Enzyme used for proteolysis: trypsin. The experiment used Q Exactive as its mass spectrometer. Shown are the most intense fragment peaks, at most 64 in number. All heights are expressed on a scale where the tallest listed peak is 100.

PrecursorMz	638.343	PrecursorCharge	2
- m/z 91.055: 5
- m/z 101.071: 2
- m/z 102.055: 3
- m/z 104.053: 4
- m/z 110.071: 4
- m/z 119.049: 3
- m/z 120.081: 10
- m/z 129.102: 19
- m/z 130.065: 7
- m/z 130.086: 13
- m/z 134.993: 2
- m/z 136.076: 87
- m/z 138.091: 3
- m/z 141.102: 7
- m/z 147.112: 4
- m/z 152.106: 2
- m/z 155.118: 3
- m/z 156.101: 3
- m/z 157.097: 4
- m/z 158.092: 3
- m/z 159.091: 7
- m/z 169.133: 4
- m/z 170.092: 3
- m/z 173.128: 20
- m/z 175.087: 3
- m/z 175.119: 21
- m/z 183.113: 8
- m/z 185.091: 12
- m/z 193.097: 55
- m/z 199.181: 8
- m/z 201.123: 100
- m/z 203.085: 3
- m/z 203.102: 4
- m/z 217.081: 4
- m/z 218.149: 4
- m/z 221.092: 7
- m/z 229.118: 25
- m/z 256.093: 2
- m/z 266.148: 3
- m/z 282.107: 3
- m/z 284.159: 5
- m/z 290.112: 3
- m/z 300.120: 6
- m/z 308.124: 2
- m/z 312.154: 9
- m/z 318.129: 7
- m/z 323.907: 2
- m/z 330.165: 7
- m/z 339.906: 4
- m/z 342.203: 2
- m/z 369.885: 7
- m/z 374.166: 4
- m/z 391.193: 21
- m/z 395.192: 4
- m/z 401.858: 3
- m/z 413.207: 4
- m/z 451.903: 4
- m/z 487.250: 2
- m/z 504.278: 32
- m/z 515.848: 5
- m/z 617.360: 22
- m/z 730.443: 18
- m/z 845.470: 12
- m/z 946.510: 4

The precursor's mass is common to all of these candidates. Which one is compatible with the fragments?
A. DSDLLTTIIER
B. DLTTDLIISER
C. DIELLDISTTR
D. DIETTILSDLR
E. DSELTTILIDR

Selected: B, DLTTDLIISER. The b and y ion matches total 1 for A, 9 for B, 2 for C, 2 for D and 2 for E.

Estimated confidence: 0.99
Peak identities: y1 175.12, y3 391.19, y4 504.28, y5 617.36, y6 730.44, y7 845.47, y8 946.51, b2 229.12, b3 330.17, y1-NH3 158.09, y3-NH3 374.17, y4-NH3 487.25, b3-H2O 312.15, b4-H2O 413.21, a2 201.12, int. TT-H2O 185.09, int. TT 203.10, int. TD 217.08, int. TTD-H2O 300.12, int. TTD 318.13, int. DLI 342.20, Imm-E 102.06